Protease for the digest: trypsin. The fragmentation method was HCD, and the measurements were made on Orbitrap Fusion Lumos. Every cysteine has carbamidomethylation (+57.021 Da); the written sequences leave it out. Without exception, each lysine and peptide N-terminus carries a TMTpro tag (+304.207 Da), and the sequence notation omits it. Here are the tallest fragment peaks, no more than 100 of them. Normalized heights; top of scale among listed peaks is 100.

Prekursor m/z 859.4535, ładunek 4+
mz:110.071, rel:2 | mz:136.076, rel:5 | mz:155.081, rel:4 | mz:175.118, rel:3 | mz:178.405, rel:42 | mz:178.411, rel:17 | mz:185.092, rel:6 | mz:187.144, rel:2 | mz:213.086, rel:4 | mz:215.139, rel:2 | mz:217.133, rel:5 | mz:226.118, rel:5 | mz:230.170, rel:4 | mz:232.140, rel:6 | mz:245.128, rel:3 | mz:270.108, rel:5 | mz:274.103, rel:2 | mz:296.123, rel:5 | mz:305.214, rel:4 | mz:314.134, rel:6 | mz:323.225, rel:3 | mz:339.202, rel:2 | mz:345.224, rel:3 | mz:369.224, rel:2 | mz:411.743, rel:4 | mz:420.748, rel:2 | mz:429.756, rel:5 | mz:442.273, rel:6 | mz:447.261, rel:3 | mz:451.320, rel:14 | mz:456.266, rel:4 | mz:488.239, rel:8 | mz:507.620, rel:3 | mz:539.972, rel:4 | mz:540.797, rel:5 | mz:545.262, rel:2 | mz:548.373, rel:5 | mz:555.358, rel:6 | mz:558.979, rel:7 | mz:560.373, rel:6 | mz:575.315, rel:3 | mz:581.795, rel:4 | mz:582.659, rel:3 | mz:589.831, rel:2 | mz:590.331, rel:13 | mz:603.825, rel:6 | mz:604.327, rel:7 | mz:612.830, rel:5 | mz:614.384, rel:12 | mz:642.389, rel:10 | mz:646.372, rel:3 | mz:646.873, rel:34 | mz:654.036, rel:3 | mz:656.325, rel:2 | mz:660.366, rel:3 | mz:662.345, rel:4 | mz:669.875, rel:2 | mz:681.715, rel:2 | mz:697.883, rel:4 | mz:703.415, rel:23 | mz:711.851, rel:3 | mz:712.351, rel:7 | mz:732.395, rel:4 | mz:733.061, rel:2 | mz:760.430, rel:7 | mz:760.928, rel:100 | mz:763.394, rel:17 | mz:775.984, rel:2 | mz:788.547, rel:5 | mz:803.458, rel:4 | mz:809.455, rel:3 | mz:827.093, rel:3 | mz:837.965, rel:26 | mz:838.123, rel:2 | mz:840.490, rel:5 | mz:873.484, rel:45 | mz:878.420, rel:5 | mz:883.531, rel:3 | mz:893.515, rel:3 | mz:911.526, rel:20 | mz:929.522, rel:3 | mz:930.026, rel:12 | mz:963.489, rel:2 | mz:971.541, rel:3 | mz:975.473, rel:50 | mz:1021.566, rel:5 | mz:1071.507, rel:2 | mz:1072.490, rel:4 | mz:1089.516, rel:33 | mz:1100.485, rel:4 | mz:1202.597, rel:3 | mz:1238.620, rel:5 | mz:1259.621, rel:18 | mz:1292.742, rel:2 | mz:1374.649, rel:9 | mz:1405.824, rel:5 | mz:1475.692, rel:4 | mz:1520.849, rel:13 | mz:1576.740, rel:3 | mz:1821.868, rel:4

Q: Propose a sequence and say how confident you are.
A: HRPGAQEVLIDPGALTTN[Deamidated]GINPDTSTEIGR
Chance of being right: 0.99
Lower-ranked matches: none in contention

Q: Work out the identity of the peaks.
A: {"Imm-H": 110.071, "internal PG": 155.081, "y1": 175.118, "internal DP-CO": 185.092, "internal LT-CO": 187.144, "internal DP": 213.086, "internal LT": 215.139, "internal PGA": 226.118, "y2": 232.140, "internal DPG": 270.108, "internal TN[Deamidated]G": 274.103, "internal PDT-H2O": 296.123, "cleaved tag": 305.214, "internal PDT": 314.134, "internal PGAL": 339.202, "y3": 345.224, "b1": 442.273, "y9(2+)": 488.239, "b11(3+)": 507.620, "b12(3+)": 539.972, "b7(2+)": 540.797, "y10(2+)": 545.262, "b13(3+)": 558.979, "y5": 575.315, "b14(3+)": 582.659, "b8(2+)": 590.331, "b9(2+)": 646.873, "b16(3+)": 654.036, "y6": 662.345, "b10(2+)": 703.415, "b11(2+)": 760.928, "y7": 763.394, "b12(2+)": 809.455, "b13(2+)": 837.965, "b14(2+)": 873.484, "y8": 878.420, "b15(2+)": 930.026, "b16-H2O(2+)": 971.541, "y9": 975.473, "y10-H2O": 1071.507, "y10-NH3": 1072.490, "y10": 1089.516, "y11": 1202.597, "y12": 1259.621, "b9": 1292.742, "y13": 1374.649, "b10": 1405.824, "y14": 1475.692, "b11": 1520.849, "y15": 1576.740}

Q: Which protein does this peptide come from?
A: Trafficking protein particle complex subunit 9 (TRAPPC9, Q96Q05), residues 284 to 313.

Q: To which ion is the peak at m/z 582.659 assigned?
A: The ion b14(3+) accounts for m/z 582.659: the first 14 residues (HRPGAQEVLIDPGA), charge 3+.